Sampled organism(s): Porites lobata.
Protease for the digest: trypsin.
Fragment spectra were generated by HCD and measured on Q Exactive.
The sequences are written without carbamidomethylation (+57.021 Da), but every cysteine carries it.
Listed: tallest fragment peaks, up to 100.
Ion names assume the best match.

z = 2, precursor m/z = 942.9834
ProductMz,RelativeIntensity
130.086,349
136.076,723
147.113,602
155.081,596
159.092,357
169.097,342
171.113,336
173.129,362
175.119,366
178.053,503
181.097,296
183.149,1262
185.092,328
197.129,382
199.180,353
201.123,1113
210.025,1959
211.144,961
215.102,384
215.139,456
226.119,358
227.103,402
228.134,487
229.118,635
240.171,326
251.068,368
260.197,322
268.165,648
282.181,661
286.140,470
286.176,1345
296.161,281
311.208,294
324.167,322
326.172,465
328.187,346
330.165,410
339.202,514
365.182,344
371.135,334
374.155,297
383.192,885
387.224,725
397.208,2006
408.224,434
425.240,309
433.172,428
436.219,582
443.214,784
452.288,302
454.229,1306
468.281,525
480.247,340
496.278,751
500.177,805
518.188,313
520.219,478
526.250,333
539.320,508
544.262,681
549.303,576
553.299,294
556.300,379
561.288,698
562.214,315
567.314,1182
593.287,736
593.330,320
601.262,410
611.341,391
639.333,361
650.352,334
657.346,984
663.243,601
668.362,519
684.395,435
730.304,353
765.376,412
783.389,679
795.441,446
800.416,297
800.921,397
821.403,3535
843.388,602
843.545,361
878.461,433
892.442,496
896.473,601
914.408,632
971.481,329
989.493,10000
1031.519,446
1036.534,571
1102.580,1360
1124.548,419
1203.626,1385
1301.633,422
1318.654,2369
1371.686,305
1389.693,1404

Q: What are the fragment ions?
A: 130.086 = y1-NH3 | 136.076 = Imm-Y | 147.113 = y1 | 155.081 = int(GP) | 169.097 = int(PA) | 171.113 = int(LG) | 183.149 = int(PL-CO) | 197.129 = int(TL-H2O) | 201.123 = a2 | 211.144 = int(PL) | 215.139 = int(TL) | 229.118 = b2 | 260.197 = y2 | 268.165 = int(LGP) | 282.181 = int(PLA) | 286.140 = b3 | 330.165 = int(DTL) | 339.202 = int(GPLA) | 365.182 = b4-H2O | 383.192 = b4 | 397.208 = int(PLAD) | 433.172 = int(PYGD) | 468.281 = a5 | 496.278 = b5 | 539.320 = a6 | 544.262 = y5-NH3 | 549.303 = b6-H2O | 561.288 = y5 | 562.214 = int(PYGDE) | 567.314 = b6 | 601.262 = int(PAPYGD) | 611.341 = int(PLADTL) | 765.376 = b8-H2O | 783.389 = b8 | 800.416 = y15²⁺ | 800.921 = y15²⁺ isotope | 821.403 = y7 | 878.461 = b9-H2O | 892.442 = y8 | 896.473 = b9 | 971.481 = y9-H2O | 989.493 = y9 | 1102.580 = y10 | 1203.626 = y11 | 1301.633 = y12-NH3 | 1318.654 = y12 | 1371.686 = y13-H2O | 1389.693 = y13

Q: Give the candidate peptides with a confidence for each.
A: DLGPLADTLPAPYGDEIK (near certain, 99%)

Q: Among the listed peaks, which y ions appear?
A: y1, y2, y5, y7, y8, y9, y10, y11, y12, y13 and y15.